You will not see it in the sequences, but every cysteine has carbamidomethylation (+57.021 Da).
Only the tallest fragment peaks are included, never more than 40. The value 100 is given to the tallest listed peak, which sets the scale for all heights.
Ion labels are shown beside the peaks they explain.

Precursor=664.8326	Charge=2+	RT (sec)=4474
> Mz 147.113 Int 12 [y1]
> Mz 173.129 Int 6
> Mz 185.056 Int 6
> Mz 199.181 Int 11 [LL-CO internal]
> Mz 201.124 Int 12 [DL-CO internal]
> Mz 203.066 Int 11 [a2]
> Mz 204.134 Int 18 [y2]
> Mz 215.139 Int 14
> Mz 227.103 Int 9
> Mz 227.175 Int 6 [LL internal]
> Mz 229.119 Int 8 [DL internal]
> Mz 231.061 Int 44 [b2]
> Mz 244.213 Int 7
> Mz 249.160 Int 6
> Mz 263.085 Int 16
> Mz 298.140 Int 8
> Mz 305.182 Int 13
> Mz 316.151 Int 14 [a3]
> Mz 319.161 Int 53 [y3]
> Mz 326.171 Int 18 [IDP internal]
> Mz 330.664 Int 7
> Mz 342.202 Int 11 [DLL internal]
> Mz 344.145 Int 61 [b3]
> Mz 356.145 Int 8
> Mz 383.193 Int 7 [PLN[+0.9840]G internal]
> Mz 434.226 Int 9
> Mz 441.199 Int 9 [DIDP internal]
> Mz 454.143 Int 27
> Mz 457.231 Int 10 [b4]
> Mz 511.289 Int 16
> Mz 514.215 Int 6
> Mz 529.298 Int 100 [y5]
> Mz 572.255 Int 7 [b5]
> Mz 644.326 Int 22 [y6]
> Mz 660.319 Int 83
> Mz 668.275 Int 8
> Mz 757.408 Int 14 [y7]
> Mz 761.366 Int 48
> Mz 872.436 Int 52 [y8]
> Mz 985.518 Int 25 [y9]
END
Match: DDLLDIDPLN[+0.9840]GK 0.98
Modified residues: deamidation on N10
Elemental formula: C57H93N13O23
Calculated mass: 1327.6507 Da
Mass error: -0.1 ppm
Matched intensity: 64%
Measured neutral mass: 1327.651 Da
Order taken from the database: P8-L9

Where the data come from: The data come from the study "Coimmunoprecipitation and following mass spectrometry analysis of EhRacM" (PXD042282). Sample species: Entamoeba histolytica HM-1:IMSS. Recorded for this sample: strain: HM-1:IMSS; material: trophozoites; genotype: HA-EhRacM overexpression; treatment: DSP crosslinking; medium: BIS medium; extract: anti-HA co-immunoprecipitation eluate. The sample was digested using trypsin. The experiment used Orbitrap Fusion Lumos as its mass spectrometer.